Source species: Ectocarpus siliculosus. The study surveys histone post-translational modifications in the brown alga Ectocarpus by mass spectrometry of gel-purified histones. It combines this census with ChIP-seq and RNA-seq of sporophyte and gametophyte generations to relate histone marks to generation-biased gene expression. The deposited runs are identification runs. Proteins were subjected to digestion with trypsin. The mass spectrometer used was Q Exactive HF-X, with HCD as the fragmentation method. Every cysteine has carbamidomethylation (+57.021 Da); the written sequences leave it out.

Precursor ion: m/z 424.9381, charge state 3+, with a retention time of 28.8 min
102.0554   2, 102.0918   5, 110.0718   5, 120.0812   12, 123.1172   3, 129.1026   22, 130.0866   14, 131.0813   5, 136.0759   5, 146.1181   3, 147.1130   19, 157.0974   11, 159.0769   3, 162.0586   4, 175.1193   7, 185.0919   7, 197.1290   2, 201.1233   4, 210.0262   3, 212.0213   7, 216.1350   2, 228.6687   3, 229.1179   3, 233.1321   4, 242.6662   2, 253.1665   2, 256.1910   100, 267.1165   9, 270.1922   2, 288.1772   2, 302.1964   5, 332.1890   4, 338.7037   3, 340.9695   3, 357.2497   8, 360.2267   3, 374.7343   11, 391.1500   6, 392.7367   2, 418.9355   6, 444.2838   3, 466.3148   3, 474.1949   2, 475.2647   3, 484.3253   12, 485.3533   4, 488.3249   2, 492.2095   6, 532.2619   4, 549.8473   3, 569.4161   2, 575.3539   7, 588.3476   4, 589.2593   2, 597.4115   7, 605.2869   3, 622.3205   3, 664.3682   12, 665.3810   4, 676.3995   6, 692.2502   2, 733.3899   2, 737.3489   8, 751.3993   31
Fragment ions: {"y1 +K": 147.1130, "y3 +NV": 360.2267, "y4 +K": 488.3249, "y5 +S": 575.3539, "y5^2": 288.1772, "y6 +T": 676.3995, "y6^2": 338.7037, "b2 +IR": 270.1922, "b4 +IT": 484.3253, "b4^2": 242.6662, "b5 +L": 597.4115, "y1-H2O": 129.1026, "y1-NH3": 130.0866, "b2-NH3": 253.1665, "b4-H2O": 466.3148, "a5": 569.4161, "parent-H2O^3": 418.9355}
Proposed sequence: IRITLTSKNVK (0.99)
Molecular formula: C56H105N17O16
Monoisotopic mass: 1271.7925 Da
Matched intensity: 25%
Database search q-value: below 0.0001
Measured neutral mass: 1271.792 Da
Order not shown by the fragments: I1-R2, I3-T4, N9-V10